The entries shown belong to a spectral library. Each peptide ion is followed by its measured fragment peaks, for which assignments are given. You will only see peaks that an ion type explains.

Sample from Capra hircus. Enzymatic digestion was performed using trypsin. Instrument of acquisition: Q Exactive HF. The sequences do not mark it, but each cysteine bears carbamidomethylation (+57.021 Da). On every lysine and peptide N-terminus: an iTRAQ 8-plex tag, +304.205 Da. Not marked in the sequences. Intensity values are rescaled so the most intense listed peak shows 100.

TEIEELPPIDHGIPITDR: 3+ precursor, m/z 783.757
175.119 : 100 <y1>
268.167 : 64 <int(GIP)>
601.331 : 55 <y5>
906.470 : 54 <b5>
535.301 : 52 <b2>
102.055 : 48 <imm. E>
110.072 : 45 <imm. H>
908.491 : 45 <y8>
777.422 : 41 <b4>
771.434 : 29 <y7>
1019.559 : 27 <b6>
158.093 : 25 <y1-NH3>
648.391 : 22 <b3>
423.225 : 22 <int(PPID)>
ID confidence: 0.99

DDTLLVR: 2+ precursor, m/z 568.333
175.119 : 100 <y1>
601.402 : 58 <y5>
636.311 : 28 <b3>
305.209 : 28 <tag ion>
420.239 : 27 <b1>
535.264 : 26 <b2>
749.396 : 25 <b4>
716.425 : 25 <y6>
158.093 : 22 <y1-NH3>
387.269 : 15 <y3>
ID confidence: 0.90

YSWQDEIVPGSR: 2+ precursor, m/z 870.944
416.226 : 100 <y4>
757.422 : 82 <y7>
1273.622 : 67 <y11>
399.198 : 60 <y4-NH3>
175.119 : 48 <y1>
468.273 : 47 <b1>
1113.509 : 38 <b6>
628.369 : 28 <y6>
555.304 : 25 <b2>
440.279 : 23 <a1>
515.294 : 21 <y5>
1186.580 : 21 <y10>
305.211 : 19 <tag ion>
984.471 : 19 <b5>
537.295 : 16 <b2-H2O>
1000.508 : 15 <y9>
159.091 : 14 <imm. W>
136.076 : 13 <imm. Y>
983.491 : 13 <y9-NH3>
242.114 : 11 <int(PGS)>
373.135 : 11 <int(QDE)>
ID confidence: 0.99